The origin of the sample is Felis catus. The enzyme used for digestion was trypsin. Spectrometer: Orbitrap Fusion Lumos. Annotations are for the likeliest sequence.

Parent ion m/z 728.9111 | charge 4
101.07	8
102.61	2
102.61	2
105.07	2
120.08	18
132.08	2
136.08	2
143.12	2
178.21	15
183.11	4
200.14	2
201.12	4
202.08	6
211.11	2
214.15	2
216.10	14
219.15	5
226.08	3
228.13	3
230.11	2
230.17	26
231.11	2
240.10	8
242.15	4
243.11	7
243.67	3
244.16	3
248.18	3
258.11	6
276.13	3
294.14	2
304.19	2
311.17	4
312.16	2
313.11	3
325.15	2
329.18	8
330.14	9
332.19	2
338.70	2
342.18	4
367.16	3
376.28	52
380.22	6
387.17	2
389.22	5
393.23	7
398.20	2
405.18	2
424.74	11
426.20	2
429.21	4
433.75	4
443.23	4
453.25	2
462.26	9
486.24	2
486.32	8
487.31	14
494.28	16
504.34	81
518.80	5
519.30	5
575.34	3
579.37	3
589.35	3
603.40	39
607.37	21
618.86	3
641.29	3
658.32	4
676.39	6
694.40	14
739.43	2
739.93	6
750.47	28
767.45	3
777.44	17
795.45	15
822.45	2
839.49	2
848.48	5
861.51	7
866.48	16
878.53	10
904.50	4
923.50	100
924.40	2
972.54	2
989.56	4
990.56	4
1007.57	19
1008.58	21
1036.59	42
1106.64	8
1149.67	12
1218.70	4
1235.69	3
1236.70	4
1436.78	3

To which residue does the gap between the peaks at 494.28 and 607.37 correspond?
That is a gap of 113.09, so it matches leucine or isoleucine (L/I) (residue mass 113.08).

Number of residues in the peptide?
Length: 22 residues.

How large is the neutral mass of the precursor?
2911.615 Da. Working: subtract the proton mass 1.00728 from the m/z, then multiply by 4.

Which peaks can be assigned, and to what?
ion	m/z
imm(Q)	101.07
imm(F)	120.08
imm(Y)	136.08
int(IS-H2O)	183.11
int(QV-CO)	200.14
int(IS)	201.12
int(SN)	202.08
int(QL-CO)	214.15
int(SQ)	216.10
int(QV)	228.13
int(TAG)	230.11
whole tag	230.17
int(EQ-H2O)	240.10
int(QL)	242.15
int(NQ)	243.11
y2-NH3++	244.16
int(EQ)	258.11
int(QF)	276.13
int(ISQ-H2O)	311.17
int(ISQ)	329.18
int(SNQ)	330.14
int(NQV)	342.18
y1+	376.28
int(EQF-H2O)	387.17
b1+	393.23
int(EQF)	405.18
int(SNQV)	429.21
int(QLSN)	443.23
y2-H2O+	486.32
y2-NH3+	487.31
b2+	494.28
y2+	504.34
a3+	579.37
b3-H2O+	589.35
y3+	603.40
b3+	607.37
b4-H2O+	676.39
b4+	694.40
y4+	750.47
a5+	767.45
b5-H2O+	777.44
b5+	795.45
b6-H2O+	848.48
y5-NH3+	861.51
b6+	866.48
y5+	878.53
b7+	923.50
y6-H2O+	989.56
y6-H2O+ isotope	990.56
y6+	1007.57
y6+ isotope	1008.58
b8+	1036.59
y7+	1106.64
b9+	1149.67
b10-H2O+	1218.70
b10+	1236.70

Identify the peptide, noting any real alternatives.
1) (+229.16)-YTISTAGLISQLSNQVEQFVQK(+229.16) | 99%

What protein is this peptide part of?
Vitellogenin domain-containing protein (APOB, A0ABI7X5H2), residues 4301 to 4322.

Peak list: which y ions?
y1, y2, y3, y4, y5, y6 and y7.

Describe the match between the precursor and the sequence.
The mass error is +3.2 ppm, as the calculated m/z is 728.9088.

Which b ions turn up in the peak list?
b1, b2, b3, b4, b5, b6, b7, b8, b9 and b10.